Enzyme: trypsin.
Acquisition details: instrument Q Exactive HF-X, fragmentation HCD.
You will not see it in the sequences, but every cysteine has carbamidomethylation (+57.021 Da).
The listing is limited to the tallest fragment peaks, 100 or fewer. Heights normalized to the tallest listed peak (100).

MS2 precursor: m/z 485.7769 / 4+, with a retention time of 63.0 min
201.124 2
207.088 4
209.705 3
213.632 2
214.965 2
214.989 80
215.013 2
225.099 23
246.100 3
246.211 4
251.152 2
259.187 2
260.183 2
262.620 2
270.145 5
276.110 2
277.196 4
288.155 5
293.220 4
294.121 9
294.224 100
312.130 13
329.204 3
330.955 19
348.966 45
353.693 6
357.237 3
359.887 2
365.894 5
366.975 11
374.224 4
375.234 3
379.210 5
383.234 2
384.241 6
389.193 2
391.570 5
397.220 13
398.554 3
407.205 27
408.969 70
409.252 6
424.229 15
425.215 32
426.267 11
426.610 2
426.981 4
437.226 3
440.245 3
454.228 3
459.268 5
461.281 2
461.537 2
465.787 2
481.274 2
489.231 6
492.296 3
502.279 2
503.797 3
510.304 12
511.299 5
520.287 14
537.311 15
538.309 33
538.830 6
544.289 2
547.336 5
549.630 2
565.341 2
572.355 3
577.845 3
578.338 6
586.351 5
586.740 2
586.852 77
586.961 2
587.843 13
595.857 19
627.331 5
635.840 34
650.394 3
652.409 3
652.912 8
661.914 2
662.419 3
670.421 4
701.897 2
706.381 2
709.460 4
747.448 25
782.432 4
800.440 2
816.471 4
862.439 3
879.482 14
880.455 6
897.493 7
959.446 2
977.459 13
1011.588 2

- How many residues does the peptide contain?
  Its length is 16 residues.

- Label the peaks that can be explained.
  201.124 = int SI, 207.088 = b2-18, 225.099 = b2, 246.211 = int LK[Label:2H(4)], 260.183 = int PR[Label:13C(6)], 270.145 = int SSI-18, 277.196 = y2-17, 288.155 = int SSI, 294.121 = b3-18, 294.224 = y2, 312.130 = b3, 357.237 = int PPR[Label:13C(6)], 374.224 = y6^2, 375.234 = b7-18^2, 384.241 = b7^2, 397.220 = a4, 398.554 = b10^3, 407.205 = b4-18, 409.252 = y3, 424.229 = y10^3, 425.215 = b4, 454.228 = int PLQD, 461.281 = precursor-98^4, 481.274 = precursor-18^4, 520.287 = b5-18, 537.311 = y4, 549.630 = b14^3, 586.852 = y10-98^2, 627.331 = y10-17^2, 635.840 = y10^2, 650.394 = y5, 652.409 = b6-18, 652.912 = y11-98^2, 670.421 = b6, 701.897 = y11^2, 709.460 = y12-98^2, 747.448 = y6, 816.471 = y7-98

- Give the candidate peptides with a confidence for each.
  #1 HSSILK[Label:2H(4)]PPR[Label:13C(6)]S[Phospho]PLQDLR[Label:13C(6)] (secure, 99%)

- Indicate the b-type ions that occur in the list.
  b2, b3, b4, b6, b7, b10 and b14.